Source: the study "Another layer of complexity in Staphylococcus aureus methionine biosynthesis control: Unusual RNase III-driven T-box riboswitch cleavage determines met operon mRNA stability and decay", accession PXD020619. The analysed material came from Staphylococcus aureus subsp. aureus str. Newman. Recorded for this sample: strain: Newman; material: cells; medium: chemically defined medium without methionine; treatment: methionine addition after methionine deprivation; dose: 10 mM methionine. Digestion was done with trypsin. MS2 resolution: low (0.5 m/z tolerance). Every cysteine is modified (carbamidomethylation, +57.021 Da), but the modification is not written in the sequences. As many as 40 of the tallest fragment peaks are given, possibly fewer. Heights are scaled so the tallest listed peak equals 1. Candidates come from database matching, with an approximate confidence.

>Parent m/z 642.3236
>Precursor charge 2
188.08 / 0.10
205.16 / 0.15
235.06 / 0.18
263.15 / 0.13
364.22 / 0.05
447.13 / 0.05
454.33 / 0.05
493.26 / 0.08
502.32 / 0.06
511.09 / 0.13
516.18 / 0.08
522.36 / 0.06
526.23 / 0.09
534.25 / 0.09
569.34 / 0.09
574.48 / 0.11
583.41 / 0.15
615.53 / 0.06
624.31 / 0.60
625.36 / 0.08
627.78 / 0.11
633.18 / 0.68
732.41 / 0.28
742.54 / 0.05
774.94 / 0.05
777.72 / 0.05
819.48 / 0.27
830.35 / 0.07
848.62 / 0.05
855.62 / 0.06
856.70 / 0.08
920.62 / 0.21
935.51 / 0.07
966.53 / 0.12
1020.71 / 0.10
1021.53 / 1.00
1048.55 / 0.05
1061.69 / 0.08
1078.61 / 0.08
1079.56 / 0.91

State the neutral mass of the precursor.
1282.633 Da, where the mass equals 2 times (m/z − 1.00728).

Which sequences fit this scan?
- YVTTSYDK(+8)LW	confident

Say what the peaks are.
y8 1021.53, b9 1079.56, prec-H2O^2+ 633.18, y5 732.41, y6 819.48, y7 920.62, a2 235.06, y1 205.16, b2 263.15, b8 966.53, y1-NH3 188.08, y4 569.34, b5-H2O 534.25, b9-H2O 1061.69, b7 830.35, y8-H2O^2+ 502.32, b4-H2O 447.13, y3 454.33, b3 364.22